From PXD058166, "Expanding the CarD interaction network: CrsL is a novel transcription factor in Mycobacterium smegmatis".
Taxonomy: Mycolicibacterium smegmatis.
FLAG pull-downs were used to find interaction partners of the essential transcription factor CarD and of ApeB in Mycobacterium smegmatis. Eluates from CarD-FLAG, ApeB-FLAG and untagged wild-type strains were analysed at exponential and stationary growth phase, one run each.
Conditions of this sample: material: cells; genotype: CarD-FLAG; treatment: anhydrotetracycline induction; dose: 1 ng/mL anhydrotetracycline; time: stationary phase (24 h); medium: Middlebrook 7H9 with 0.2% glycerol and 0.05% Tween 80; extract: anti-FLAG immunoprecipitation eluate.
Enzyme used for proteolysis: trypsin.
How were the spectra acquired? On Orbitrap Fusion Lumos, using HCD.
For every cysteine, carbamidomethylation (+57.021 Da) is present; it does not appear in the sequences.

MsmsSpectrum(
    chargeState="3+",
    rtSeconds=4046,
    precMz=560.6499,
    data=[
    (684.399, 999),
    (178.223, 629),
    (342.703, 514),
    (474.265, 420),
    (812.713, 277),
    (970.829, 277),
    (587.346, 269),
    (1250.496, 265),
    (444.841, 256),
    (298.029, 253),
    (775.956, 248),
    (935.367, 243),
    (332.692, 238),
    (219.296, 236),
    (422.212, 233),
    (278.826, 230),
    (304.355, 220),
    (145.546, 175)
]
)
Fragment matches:
474.265 y4
587.346 y5
684.399 y6
342.703 y6++
Call: FGIPEPLLEPLAVER [low]
Neutral mass: 1678.928 Da